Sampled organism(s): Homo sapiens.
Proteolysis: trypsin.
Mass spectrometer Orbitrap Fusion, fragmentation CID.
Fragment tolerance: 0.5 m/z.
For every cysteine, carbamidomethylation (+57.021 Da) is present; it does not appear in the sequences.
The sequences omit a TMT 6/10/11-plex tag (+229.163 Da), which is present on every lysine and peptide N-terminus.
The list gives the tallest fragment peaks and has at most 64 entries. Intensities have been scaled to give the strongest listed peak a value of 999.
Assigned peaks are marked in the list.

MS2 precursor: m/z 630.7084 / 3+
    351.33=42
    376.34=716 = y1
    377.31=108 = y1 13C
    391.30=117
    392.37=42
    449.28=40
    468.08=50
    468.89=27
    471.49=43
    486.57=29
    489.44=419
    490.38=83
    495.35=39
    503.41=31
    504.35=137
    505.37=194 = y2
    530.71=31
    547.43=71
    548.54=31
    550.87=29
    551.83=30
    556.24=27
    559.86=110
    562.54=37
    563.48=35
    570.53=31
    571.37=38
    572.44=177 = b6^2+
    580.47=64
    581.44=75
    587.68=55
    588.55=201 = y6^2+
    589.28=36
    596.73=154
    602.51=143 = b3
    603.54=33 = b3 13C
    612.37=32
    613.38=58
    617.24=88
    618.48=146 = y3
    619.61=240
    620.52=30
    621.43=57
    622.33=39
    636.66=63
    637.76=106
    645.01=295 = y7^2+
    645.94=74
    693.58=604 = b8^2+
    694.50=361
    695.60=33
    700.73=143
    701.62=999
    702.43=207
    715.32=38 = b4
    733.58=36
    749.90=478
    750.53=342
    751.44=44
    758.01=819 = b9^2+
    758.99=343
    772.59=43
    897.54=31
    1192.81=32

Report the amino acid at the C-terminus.
Lysine, i.e. K.

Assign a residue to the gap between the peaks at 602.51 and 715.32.
The step is 112.81; leucine or isoleucine (L/I) has residue mass 113.08 and matches it.

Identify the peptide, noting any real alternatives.
EQDLKAEIEK
How sure: probable
Lower-ranked matches: none in contention

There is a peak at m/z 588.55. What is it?
Ion: y6^2+. m/z: 588.55. Corresponds to the last 6 residues (KAEIEK), charge 2+.

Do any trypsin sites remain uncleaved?
Count: 1. Location: after K5.